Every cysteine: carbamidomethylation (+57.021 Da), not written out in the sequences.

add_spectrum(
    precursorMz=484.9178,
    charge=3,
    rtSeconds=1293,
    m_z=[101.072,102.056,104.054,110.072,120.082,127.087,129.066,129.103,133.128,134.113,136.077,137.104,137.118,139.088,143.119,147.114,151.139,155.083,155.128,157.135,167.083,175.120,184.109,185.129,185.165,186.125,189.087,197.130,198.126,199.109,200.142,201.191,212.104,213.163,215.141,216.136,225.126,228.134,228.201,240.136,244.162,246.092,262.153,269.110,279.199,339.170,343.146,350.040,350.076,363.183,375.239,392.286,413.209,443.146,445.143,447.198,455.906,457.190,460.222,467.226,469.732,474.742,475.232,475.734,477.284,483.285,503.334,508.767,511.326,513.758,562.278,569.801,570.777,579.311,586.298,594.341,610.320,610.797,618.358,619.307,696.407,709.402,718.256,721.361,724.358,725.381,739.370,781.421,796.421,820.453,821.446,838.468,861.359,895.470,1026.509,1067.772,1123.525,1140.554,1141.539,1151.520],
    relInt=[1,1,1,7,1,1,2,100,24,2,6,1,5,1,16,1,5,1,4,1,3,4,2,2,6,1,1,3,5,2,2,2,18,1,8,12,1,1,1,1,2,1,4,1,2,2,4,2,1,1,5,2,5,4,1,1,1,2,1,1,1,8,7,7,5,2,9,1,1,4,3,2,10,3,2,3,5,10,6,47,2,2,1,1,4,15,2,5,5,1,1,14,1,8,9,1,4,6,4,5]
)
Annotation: y1 at 175.120, y2 at 262.153, y3 at 375.239, y4 at 503.334, y5 at 618.358, y6 at 781.421, y7 at 895.470, y8 at 1026.509, y8++ at 513.758, y9 at 1140.554, y9++ at 570.777, y10++ at 619.307, y10+++ at 413.209, y11+++ at 455.906, b2 at 216.136, y9-NH3 at 1123.525, y10-NH3++ at 610.797, b2-H2O at 198.126, b2-NH3 at 199.109, int PNM at 343.146, int PNMN at 457.190, imm M at 104.054, imm Y at 136.077
Peptide matches:
1) SKPNMNYDKLSR (firm)
Formula: C61H101N19O20S | Monoisotopic mass: 1451.7191 Da | Matched intensity: 32% | Precursor neutral mass: 1451.732 Da

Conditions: The sample was sourced from Homo sapiens. Recorded for this sample: extract: whole proteome; method: triplex SILAC (light/medium/heavy), basic reversed-phase fractionation, Q Exactive; silac mix: light DMSO, medium lenalidomide 1 uM, heavy lenalidomide 10 uM; fraction: 19. Enzymatic digestion was performed using trypsin. Fragmentation mode: HCD.